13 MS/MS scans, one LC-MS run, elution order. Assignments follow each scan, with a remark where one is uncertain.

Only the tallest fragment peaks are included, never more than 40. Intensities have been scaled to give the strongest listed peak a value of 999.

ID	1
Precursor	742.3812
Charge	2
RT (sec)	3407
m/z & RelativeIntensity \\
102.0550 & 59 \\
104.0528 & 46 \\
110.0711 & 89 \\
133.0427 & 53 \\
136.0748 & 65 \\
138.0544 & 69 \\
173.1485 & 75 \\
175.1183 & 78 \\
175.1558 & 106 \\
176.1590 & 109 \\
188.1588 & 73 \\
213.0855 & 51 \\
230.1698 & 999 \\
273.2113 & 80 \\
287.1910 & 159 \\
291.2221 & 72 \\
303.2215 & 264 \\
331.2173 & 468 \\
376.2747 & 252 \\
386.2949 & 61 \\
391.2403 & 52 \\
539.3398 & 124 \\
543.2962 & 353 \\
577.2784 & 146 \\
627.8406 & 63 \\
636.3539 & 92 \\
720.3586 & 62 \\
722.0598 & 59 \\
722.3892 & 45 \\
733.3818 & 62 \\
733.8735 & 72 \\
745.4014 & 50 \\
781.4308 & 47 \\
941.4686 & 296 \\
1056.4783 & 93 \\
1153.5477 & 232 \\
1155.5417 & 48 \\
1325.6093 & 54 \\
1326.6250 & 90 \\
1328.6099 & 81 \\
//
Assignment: [+229.1629]-TPN[+0.9840]C[+57.0215]NQYK[+229.1629] [confident, 99%]
Fragment assignments:
376.2747 → y1 +K[+229.1629]
539.3398 → y2 +Y
781.4308 → y4 +NQ
941.4686 → y5 +C[+57.0215]
1153.5477 → y7 +PN[+0.9840]
577.2784 → y7^2
331.2173 → b1 +[+229.1629]-T
543.2962 → b3 +PN[+0.9840]
303.2215 → a1
733.3818 → precursor-18^2
733.8735 → precursor-17^2
213.0855 → internal-PN[+0.9840]
133.0427 → Imm-C(cam)
136.0748 → Imm-Y
230.1698 → whole tag

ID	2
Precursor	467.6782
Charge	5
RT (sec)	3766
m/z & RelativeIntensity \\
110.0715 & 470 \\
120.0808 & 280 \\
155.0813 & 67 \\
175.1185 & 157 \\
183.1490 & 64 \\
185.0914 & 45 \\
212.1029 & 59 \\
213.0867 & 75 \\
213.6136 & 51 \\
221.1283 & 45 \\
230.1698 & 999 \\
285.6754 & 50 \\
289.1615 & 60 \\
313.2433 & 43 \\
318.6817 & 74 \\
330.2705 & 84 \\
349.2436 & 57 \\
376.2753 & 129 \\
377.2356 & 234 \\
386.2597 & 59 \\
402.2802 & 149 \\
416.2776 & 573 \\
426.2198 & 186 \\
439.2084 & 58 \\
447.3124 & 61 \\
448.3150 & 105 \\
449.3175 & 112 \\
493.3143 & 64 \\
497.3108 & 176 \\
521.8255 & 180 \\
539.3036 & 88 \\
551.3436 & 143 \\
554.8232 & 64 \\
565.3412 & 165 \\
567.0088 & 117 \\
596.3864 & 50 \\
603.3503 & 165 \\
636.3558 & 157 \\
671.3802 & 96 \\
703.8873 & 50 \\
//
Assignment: [+229.1629]-FPK[+229.1629]PGGSPDK[+229.1629]PLHNR [confident, 99%]
Fragment assignments:
175.1185 → y1 +R
289.1615 → y2 +N
426.2198 → y3 +H
213.6136 → y3^2
539.3036 → y4 +L
636.3558 → y5 +P
318.6817 → y5^2
497.3108 → y6^2 +K[+229.1629]
554.8232 → y7^2 +D
603.3503 → y8^2 +P
703.8873 → y11^2 +GGS
377.2356 → b1 +[+229.1629]-F
416.2776 → b3^2 +PK[+229.1629]
493.3143 → b5^2 +PG
521.8255 → b6^2 +G
565.3412 → b7^2 +S
671.3802 → b9^2 +PD
567.0088 → b10^3 +K[+229.1629]
349.2436 → a1
155.0813 → internal-PG
185.0914 → internal-SP
212.1029 → internal-PGG
213.0867 → internal-PD
110.0715 → Imm-H
120.0808 → Imm-F
230.1698 → whole tag

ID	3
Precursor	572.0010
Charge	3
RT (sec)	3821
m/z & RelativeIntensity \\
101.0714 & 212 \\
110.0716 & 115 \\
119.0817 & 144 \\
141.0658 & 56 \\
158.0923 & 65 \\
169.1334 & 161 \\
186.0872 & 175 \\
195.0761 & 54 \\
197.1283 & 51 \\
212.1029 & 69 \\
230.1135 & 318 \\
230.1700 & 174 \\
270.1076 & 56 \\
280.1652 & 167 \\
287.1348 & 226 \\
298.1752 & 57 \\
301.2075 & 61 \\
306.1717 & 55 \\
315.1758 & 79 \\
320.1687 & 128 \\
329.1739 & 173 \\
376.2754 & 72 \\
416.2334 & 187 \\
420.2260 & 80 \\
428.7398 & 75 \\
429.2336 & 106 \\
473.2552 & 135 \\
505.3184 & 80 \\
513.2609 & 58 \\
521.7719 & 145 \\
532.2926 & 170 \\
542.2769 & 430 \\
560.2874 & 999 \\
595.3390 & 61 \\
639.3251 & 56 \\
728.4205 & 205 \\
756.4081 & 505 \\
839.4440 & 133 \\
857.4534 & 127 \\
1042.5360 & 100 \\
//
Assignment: no peptide assigned

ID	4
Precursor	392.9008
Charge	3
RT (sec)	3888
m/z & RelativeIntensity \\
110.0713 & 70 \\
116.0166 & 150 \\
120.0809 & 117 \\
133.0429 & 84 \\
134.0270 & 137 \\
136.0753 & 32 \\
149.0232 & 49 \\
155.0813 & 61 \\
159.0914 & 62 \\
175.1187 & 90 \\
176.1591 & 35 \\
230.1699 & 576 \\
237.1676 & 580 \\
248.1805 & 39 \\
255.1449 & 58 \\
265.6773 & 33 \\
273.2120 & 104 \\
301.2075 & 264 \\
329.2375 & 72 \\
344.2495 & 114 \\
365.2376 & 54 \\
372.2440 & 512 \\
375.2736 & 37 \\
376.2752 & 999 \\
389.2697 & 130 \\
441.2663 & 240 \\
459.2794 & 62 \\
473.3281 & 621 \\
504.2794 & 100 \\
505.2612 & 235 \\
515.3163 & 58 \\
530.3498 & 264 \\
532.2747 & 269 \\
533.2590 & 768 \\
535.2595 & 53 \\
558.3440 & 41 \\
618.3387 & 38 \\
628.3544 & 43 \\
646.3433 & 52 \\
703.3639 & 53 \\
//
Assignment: [+229.1629]-VMADGPK[+229.1629] selected as M+1 [probable, 90%]
Fragment assignments:
376.2752 → y1 +K[+229.1629]
473.3281 → y2 +P
237.1676 → y2^2
530.3498 → y3 +G
265.6773 → y3^2
329.2375 → b1 +[+229.1629]-V
646.3433 → b4 +MAD
703.3639 → b5 +G
628.3544 → y4-17
230.1699 → whole tag

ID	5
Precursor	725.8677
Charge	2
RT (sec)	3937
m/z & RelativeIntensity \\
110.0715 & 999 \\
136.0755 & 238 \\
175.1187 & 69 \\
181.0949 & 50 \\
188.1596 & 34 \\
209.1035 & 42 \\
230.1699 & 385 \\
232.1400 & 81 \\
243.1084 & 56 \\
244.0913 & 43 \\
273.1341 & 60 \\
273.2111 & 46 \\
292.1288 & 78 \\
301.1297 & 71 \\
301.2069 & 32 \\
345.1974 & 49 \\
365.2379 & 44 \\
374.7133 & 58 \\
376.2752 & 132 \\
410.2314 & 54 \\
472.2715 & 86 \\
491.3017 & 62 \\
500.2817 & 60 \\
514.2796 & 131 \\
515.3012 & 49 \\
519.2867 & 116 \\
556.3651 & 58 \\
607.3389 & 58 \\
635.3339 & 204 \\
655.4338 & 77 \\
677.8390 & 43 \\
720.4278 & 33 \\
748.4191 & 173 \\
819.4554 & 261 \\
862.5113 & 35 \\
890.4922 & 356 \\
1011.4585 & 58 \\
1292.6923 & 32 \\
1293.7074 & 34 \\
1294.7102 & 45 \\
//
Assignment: [+229.1629]-AGNYLAAHYQN [confident, 99%]
Fragment assignments:
301.2069 → b1 +[+229.1629]-A
472.2715 → b3 +GN
635.3339 → b4 +Y
748.4191 → b5 +L
819.4554 → b6 +A
890.4922 → b7 +A
514.2796 → b8^2 +H
243.1084 → y2-18
244.0913 → y2-17
273.2111 → a1
607.3389 → a4
720.4278 → a5
209.1035 → internal-AH
273.1341 → internal-HY-28
292.1288 → internal-YQ
301.1297 → internal-HY
110.0715 → Imm-H
136.0755 → Imm-Y
230.1699 → whole tag

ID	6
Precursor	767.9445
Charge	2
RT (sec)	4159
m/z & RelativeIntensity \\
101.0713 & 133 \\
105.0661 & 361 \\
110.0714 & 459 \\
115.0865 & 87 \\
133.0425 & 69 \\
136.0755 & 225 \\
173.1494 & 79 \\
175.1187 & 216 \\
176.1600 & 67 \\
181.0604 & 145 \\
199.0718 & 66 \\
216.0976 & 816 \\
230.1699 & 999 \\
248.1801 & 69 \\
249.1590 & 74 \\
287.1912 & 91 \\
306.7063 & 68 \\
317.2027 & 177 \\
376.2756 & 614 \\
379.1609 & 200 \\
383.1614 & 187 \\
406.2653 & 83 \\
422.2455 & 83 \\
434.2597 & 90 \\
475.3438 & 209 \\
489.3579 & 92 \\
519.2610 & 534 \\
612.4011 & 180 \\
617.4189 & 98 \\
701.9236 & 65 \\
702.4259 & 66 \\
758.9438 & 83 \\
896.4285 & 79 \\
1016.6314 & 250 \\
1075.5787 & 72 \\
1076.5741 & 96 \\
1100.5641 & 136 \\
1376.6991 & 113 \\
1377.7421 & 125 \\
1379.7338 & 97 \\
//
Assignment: [+229.1629]-SSN[+0.9840]GQTIQLK[+229.1629] [confident, 98%]
Fragment assignments:
376.2756 → y1 +K[+229.1629]
489.3579 → y2 +L
617.4189 → y3 +Q
1016.6314 → y7
317.2027 → b1 +[+229.1629]-S
519.2610 → b3 +SN[+0.9840]
758.9438 → precursor-18^2
101.0713 → Imm-Q
230.1699 → whole tag

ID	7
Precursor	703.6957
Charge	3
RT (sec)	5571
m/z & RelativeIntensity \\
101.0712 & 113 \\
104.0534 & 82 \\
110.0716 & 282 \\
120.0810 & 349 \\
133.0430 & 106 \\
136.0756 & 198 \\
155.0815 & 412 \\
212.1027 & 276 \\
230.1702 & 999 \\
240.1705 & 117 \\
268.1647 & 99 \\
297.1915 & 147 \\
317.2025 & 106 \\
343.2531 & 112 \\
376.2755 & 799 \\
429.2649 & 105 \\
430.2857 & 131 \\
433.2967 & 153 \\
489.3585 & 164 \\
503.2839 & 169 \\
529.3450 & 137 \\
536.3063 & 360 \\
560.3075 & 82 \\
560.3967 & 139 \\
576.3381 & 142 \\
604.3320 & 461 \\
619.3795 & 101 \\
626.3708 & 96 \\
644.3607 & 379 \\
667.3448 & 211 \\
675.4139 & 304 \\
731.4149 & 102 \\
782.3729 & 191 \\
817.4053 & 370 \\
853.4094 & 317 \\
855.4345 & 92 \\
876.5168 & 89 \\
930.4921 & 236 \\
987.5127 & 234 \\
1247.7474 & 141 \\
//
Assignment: [+229.1629]-AQC[+57.0215]DLLGPGIADMC[+57.0215]K[+229.1629] selected as M+2 [confident, 99%]
Fragment assignments:
376.2755 → y1 +K[+229.1629]
536.3063 → y2 +C[+57.0215]
667.3448 → y3 +M
782.3729 → y4 +D
853.4094 → y5 +A
429.2649 → b2 +[+229.1629]-AQ
817.4053 → b5 +C[+57.0215]DL
930.4921 → b6 +L
987.5127 → b7 +G
212.1027 → internal-GPG
268.1647 → internal-LGP
101.0712 → Imm-Q
104.0534 → Imm-M
133.0430 → Imm-C(cam)
230.1702 → whole tag

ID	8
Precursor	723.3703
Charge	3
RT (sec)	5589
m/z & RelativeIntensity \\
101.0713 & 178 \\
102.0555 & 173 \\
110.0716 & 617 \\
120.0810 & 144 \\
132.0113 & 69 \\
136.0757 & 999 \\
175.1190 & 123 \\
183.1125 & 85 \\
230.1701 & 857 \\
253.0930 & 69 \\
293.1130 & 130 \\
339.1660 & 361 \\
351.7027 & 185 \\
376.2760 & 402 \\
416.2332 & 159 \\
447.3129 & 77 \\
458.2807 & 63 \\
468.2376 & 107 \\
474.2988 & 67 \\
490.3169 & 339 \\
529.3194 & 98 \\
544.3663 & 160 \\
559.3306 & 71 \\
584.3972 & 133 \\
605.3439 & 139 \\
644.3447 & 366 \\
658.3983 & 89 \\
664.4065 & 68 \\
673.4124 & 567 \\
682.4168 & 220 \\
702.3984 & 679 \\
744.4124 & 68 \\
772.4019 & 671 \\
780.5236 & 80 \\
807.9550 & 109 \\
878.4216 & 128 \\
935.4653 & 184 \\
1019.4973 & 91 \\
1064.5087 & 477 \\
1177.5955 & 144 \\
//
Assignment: [+229.1629]-ADLDQYELLC[+57.0215]P[+15.9949]DNK[+229.1629] [possible, 40%]
Fragment assignments:
376.2760 → y1 +K[+229.1629]
490.3169 → y2 +N
605.3439 → y3 +D
878.4216 → y5 +C[+57.0215]P[+15.9949]
416.2332 → b2 +[+229.1629]-AD
529.3194 → b3 +L
644.3447 → b4 +D
772.4019 → b5 +Q
935.4653 → b6 +Y
1064.5087 → b7 +E
1177.5955 → b8 +L
744.4124 → a5
293.1130 → internal-YE
101.0713 → Imm-Q
102.0555 → Imm-E
136.0757 → Imm-Y
230.1701 → whole tag

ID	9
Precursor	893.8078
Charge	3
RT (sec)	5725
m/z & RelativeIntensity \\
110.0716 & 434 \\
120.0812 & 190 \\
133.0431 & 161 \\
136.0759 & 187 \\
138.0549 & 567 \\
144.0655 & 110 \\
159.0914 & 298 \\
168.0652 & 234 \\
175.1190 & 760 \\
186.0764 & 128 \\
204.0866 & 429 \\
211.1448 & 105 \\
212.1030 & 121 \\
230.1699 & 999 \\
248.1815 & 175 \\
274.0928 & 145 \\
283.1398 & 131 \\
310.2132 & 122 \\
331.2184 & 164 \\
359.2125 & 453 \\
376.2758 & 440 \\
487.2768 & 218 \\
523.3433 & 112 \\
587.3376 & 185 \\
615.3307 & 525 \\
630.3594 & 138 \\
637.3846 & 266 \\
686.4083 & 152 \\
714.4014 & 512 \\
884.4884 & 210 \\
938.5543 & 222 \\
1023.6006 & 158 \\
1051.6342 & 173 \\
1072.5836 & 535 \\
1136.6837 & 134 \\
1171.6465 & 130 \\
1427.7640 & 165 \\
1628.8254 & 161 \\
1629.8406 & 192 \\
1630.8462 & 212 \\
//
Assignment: QSC[+57.0215]PPPPQIPNAQNVITTVNFK[+229.1629] [possible, 60%]
Fragment assignments:
376.2758 → y1 +K[+229.1629]
523.3433 → y2 +F
637.3846 → y3 +N
938.5543 → y6 +TTV
1051.6342 → y7 +I
120.0812 → Imm-F
133.0431 → Imm-C(cam)
230.1699 → whole tag

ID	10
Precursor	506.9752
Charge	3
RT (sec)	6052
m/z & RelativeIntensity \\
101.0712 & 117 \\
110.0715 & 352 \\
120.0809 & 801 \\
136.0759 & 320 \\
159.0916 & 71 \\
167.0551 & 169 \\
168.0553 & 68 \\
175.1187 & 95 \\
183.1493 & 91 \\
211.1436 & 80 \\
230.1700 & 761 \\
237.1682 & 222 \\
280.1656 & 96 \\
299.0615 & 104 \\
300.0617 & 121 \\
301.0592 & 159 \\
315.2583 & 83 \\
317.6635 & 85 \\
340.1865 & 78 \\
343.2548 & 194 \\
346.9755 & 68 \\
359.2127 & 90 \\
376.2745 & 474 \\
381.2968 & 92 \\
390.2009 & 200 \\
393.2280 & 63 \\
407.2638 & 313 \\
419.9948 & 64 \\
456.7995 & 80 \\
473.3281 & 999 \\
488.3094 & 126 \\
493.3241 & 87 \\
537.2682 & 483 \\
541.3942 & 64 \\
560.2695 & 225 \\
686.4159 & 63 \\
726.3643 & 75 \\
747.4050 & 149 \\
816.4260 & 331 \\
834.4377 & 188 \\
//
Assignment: [+229.1629]-C[+57.0215]FPLSLVPK[+229.1629] [confident, 99%]
Fragment assignments:
376.2745 → y1 +K[+229.1629]
473.3281 → y2 +P
237.1682 → y2^2
390.2009 → b1 +[+229.1629]-C[+57.0215]
537.2682 → b2 +F
747.4050 → b4 +PL
834.4377 → b5 +S
816.4260 → b5-18
183.1493 → internal-PL-28
211.1436 → internal-PL
120.0809 → Imm-F
230.1700 → whole tag

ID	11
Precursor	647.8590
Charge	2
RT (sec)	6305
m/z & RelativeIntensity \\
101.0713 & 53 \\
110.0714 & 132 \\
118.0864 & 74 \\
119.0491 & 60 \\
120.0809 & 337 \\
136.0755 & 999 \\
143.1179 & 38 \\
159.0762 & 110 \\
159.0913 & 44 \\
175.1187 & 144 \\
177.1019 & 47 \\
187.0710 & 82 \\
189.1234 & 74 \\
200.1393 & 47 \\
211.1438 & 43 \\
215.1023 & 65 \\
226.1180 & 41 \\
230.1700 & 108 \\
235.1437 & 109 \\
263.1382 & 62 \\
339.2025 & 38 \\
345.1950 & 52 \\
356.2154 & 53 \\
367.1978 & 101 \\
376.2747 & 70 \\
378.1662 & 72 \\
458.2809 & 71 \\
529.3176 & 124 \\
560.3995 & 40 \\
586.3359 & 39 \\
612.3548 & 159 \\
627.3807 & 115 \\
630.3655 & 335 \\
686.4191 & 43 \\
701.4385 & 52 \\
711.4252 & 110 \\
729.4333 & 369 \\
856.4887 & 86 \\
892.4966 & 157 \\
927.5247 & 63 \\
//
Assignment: [+229.1629]-DLATVYVDAV [confident, 99%]
Fragment assignments:
118.0864 → y1 +V
189.1234 → y2 +A
345.1950 → b1 +[+229.1629]-D
458.2809 → b2 +L
529.3176 → b3 +A
630.3655 → b4 +T
729.4333 → b5 +V
892.4966 → b6 +Y
612.3548 → b4-18
711.4252 → b5-18
701.4385 → a5
159.0762 → internal-DA-28
187.0710 → internal-DA
215.1023 → internal-VD
235.1437 → internal-VY-28
263.1382 → internal-VY
378.1662 → internal-YVD
136.0755 → Imm-Y
230.1700 → whole tag

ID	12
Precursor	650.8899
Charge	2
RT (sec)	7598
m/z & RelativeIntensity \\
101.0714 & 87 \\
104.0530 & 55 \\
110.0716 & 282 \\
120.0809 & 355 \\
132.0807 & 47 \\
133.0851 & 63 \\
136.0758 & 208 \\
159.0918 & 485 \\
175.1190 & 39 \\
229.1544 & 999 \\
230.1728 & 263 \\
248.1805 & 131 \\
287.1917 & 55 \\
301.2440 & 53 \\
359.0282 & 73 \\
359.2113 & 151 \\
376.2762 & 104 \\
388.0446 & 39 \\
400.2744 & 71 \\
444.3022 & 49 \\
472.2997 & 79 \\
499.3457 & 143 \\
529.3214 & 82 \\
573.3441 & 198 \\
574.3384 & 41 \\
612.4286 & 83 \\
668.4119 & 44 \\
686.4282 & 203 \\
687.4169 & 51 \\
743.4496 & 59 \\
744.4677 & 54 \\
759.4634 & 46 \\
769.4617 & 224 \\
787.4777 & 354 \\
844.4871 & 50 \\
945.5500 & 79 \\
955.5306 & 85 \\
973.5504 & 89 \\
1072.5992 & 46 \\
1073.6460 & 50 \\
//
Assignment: [+229.1629]-ELTITWVPL [confident, 99%]
Fragment assignments:
229.1544 → y2 +PL
359.2113 → b1 +[+229.1629]-E
472.2997 → b2 +L
573.3441 → b3 +T
686.4282 → b4 +I
787.4777 → b5 +T
973.5504 → b6 +W
668.4119 → b4-18
769.4617 → b5-18
955.5306 → b6-18
444.3022 → a2
159.0918 → Imm-W

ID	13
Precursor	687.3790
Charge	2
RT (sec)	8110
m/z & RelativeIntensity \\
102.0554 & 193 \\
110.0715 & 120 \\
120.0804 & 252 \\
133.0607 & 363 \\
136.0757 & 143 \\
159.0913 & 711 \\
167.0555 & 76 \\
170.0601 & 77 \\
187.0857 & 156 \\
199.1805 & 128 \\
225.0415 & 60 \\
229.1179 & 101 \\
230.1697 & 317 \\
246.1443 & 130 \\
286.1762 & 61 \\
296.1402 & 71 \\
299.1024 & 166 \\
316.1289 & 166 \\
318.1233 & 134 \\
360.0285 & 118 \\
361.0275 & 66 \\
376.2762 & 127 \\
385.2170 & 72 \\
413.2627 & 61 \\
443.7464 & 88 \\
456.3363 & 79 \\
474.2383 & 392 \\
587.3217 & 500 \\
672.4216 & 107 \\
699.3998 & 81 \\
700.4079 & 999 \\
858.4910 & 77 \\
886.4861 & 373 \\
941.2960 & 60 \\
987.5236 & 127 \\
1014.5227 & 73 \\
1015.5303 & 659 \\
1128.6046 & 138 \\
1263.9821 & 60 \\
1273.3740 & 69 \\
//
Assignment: [+229.1629]-EDLIWELLN [probable, 90%]; [+229.1629]-DELIWELLN [unlikely, 10%]
Fragment assignments under the best match:
133.0607 → y1 +N
246.1443 → y2 +L
474.2383 → b2 +[+229.1629]-ED
587.3217 → b3 +L
700.4079 → b4 +I
886.4861 → b5 +W
1015.5303 → b6 +E
1128.6046 → b7 +L
229.1179 → y2-17
858.4910 → a5
316.1289 → internal-WE
102.0554 → Imm-E
159.0913 → Imm-W
230.1697 → whole tag

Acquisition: Sample: Canis lupus familiaris. Experimental condition: material: cerebrospinal fluid. Enzyme: trypsin. Mass spectrometer: Q Exactive Plus.